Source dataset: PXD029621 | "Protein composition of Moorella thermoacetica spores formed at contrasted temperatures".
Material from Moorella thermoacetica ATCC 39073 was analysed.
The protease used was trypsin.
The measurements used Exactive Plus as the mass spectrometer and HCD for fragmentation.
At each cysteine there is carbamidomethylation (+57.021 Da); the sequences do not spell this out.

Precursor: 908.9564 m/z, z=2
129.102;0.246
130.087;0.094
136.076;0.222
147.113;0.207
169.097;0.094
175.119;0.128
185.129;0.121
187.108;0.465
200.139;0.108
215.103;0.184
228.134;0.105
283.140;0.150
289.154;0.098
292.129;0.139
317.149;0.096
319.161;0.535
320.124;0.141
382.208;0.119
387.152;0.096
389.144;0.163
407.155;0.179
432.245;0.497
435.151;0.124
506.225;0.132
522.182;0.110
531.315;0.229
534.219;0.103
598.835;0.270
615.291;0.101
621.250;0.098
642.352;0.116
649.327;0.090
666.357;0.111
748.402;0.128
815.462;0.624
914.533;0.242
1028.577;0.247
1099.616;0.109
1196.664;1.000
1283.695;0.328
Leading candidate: DVDGFSPANVGNLVIGDK (99%)
Mods: none | Formula: C79H125N21O28 | Theoretical neutral mass: 1815.9003 Da | Precursor error: -1.1 ppm | Share of listed intensity explained: 82% | Bond coverage: 12 of 17 | From protein: Bifunctional protein FolD (folD, Q2RIB4) | Taxon: Moorella thermoacetica
Assigned peaks: y12 at 1196.664, y8 at 815.462, y3 at 319.161, y4 at 432.245, a2 at 187.108, y13 at 1283.695, y12^2 at 598.835, y10 at 1028.577, y1-H2O at 129.102, y9 at 914.533, y5 at 531.315, y1 at 147.113, b2 at 215.103, internal DGFS at 407.155, internal PAN at 283.140, internal DGF at 320.124, internal GFS at 292.129, a5 at 506.225, internal PANV at 382.208, y13^2 at 642.352, y11 at 1099.616, internal NL-CO at 200.139, internal NL at 228.134, b5 at 534.219, b6 at 621.250, b4 at 387.152, y1-NH3 at 130.087, internal PA at 169.097